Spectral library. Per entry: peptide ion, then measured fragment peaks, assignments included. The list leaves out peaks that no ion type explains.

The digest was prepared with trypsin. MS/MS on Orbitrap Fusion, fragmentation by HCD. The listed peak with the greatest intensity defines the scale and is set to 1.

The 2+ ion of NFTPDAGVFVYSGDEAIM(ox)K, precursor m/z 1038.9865
- 857.903 1.00 y16^2+
- 1030.473 0.54 precursor-NH3^2+
- 1714.800 0.42 y16
- 262.119 0.42 b2
- 908.427 0.42 y17^2+
- 1275.592 0.41 y11
- 363.166 0.35 b3
- 1029.456 0.35 y9
- 1029.978 0.25 precursor-H2O^2+
- 802.373 0.25 b8
- 866.392 0.19 y8
- 1048.509 0.18 b10
- 1128.524 0.16 y10
- 1431.682 0.16 y13
- 646.283 0.11 b6
- 779.361 0.11 y7
- 294.148 0.11 y2
- 1211.575 0.10 b11
- 949.440 0.10 b9
- 785.351 0.09 b8-NH3
- 1502.720 0.06 y14
- 784.362 0.06 b8-H2O
- 1006.983 0.06 precursor-CH4SO^2+
- 234.124 0.05 a2
- 1374.661 0.05 y12
- 478.269 0.05 y4
- 607.312 0.04 y5
- 703.305 0.04 b7
- 407.232 0.04 y3
- 575.246 0.04 b5
- 1298.604 0.04 b12
- 440.214 0.04 internal PDAGV
Match probability: 99%